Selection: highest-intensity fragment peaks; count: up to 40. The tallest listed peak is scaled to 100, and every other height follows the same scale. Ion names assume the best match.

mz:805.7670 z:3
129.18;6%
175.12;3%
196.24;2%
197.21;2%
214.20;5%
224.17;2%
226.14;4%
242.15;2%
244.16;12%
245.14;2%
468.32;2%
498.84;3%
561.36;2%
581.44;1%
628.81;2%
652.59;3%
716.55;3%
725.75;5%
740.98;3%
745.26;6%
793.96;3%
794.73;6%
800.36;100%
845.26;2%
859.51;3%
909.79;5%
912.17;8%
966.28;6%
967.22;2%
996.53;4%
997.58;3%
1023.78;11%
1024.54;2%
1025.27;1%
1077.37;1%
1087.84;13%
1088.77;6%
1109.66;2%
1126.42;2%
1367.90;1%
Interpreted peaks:
175.12  y1 +R
561.36  y4 +WSL
859.51  y7 +QAV
996.53  y8 +H
498.84  y8++
1109.66  y9 +L
652.59  y11++ +GH
716.55  y12++ +K
845.26  y14++ +QE
909.79  y15++ +E
966.28  y16++ +L
1023.78  y17++ +D
1087.84  y18++ +K
242.15  b2 +QI
214.20  a2
997.58  y8 13C
Possible identities:
1) QIKDLEQEKGHLHQAVWSLR (confidence 99%)
Modified residues: none
Chemical formula: C107H171N33O31
Calculated mass: 2414.2819 Da
Protein match: Protein Daple (Ccdc88c, Q6VGS5)
Location: 555-574
Organism: Mus musculus
Measured neutral mass: 2414.279 Da
Residues whose order the peaks leave open: Q1-I2, Q7-E8, G10-H11, Q14-V16, W17-L19

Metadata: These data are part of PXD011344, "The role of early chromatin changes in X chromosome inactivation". The specimen is from Mus musculus. Recorded for this sample: strain: TX1072 female embryonic stem cell line or derived clone; material: embryonic stem cell nuclear extract; extract: anti-FLAG immunoprecipitation, on-bead digest. Digestion enzyme: trypsin. Fragmentation was carried out by HCD, with Orbitrap Fusion as the instrument. Fragments were measured at unit resolution, so match them within 0.5 m/z.